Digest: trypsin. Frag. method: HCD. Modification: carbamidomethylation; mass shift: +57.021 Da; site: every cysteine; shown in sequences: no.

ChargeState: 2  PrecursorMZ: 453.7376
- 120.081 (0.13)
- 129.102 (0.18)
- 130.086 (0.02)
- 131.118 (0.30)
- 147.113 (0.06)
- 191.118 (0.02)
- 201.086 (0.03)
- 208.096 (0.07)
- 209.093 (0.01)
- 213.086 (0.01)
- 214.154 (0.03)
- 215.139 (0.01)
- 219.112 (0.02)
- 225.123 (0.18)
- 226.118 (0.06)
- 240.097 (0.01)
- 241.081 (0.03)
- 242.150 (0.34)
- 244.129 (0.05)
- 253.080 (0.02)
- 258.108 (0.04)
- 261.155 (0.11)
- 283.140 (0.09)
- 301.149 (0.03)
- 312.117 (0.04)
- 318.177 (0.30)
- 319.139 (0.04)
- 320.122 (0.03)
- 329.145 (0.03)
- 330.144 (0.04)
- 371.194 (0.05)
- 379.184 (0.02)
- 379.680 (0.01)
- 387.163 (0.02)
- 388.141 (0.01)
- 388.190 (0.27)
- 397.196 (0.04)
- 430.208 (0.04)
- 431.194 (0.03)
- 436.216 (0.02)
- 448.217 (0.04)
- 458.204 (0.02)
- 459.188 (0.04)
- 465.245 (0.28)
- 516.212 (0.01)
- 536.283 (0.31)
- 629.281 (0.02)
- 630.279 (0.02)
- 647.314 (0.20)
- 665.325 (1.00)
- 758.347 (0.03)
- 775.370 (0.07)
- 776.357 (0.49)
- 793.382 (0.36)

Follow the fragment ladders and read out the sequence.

Neutral precursor mass: 905.461 Da, from m/z 453.7376 at charge 2+.

In the y series, reading runs from the C-terminus and begins at water plus a proton (19.018):
y1 147.113: +128.095 = K
y2 261.155: +114.042 = N
y3 318.177: +57.022 = G
y4 465.245: +147.068 = F
y5 536.283: +71.038 = A
y6 665.325: +129.042 = E
y7 793.382: +128.057 = Q
Last y ion to whole peptide (MH+): 113.09 = L/I

b series, reading in from the N-terminus, initial value a proton (1.007):
b2 242.150: +241.143 = a gap that may be L/I + Q (this step gives no order)
b3 371.194: +129.044 = E

Match: IQEAFGNK, calculated mass 905.461 Da. These steps cannot tell L from I.

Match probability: 0.99
Explained peaks:
y1+ 147.113
y2+ 261.155
y3+ 318.177
y4+ 465.245
y5+ 536.283
y6+ 665.325
y7+ 793.382
y7++ 397.196
b2+ 242.150
b3+ 371.194
y1-H2O+ 129.102
y1-NH3+ 130.086
y2-NH3+ 244.129
y3-NH3+ 301.149
y4-NH3+ 448.217
y6-H2O+ 647.314
y7-H2O+ 775.370
y7-NH3+ 776.357
y7-H2O++ 388.190
b2-NH3+ 225.123
a2+ 214.154
AF-CO internal 191.118
EA internal 201.086
AF internal 219.112
QE-H2O internal 240.097
QE internal 258.108
FGN internal 319.139
QEA internal 329.145
Imm-F 120.081